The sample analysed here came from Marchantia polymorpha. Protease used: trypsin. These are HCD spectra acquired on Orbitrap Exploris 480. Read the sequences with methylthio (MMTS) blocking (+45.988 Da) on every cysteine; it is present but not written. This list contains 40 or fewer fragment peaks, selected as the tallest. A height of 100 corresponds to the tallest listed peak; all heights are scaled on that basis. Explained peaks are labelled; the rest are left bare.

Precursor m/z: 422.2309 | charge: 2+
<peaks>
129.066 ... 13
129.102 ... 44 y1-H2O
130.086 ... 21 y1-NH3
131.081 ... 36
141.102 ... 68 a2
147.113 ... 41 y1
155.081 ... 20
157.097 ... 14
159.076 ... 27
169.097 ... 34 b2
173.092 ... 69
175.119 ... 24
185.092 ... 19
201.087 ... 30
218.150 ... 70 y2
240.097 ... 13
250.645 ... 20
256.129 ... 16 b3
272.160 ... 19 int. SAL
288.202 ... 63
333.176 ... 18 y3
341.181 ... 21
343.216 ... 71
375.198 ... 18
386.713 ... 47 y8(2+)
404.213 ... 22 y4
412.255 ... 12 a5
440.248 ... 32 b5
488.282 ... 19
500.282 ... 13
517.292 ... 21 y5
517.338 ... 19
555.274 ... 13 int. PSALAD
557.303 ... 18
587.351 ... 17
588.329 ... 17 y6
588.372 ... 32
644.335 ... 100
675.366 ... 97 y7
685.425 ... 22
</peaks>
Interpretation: APSALADAK - 99%
Molecular formula: C36H62N10O13
Theoretical neutral mass: 842.4498 Da
Error: -3.0 ppm
Cleavages seen: 8 of 8
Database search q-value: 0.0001
Observed mass: 842.447 Da